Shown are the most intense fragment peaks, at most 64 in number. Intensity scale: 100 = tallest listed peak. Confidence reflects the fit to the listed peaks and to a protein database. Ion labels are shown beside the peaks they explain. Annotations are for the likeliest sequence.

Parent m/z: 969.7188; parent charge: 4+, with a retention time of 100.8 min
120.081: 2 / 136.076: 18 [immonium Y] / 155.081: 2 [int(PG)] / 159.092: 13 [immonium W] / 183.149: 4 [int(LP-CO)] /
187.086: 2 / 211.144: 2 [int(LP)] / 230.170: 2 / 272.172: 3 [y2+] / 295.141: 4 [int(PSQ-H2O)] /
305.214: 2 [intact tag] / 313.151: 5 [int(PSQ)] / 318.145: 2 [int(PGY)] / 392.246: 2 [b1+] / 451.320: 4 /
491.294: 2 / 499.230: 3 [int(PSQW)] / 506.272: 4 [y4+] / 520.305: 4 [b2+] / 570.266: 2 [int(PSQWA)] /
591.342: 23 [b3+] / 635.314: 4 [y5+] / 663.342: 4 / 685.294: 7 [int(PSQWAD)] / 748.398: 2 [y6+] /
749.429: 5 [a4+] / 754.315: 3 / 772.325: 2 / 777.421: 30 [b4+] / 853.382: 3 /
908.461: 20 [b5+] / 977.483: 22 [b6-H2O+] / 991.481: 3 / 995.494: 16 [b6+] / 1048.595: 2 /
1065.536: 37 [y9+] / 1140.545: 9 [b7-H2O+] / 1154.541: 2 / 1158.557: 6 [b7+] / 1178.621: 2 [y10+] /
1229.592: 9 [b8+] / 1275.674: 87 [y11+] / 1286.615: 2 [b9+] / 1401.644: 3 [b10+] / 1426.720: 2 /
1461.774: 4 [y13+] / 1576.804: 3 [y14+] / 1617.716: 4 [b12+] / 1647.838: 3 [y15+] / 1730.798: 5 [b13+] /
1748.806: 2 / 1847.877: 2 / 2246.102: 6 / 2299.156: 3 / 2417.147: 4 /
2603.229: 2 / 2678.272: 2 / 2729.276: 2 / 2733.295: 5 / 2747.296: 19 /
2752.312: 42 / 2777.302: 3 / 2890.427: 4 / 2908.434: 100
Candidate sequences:
- (tmtpro)-SQAWMSYAGDSELPSQWADSVPLPGYIEAYPR - confident, 99%
Calculated mass: 3874.8473 Da; Explained intensity: 62%; Cleavages seen: 22 of 31; Precursor neutral mass: 3874.846 Da; Order taken from the database: S11-E12, P14-W17, S20-V21, P24-Y26, A29-Y30, P31-R32

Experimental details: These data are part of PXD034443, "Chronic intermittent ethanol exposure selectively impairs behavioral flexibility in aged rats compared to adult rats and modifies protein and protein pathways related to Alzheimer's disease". The sample was prepared from Rattus norvegicus. The sample: material: hippocampus; time: young adult (8 weeks old at start); tmt mix: ethanol gavage and water gavage rats; fraction: 24. The protease here was trypsin. MS used: Q Exactive HF.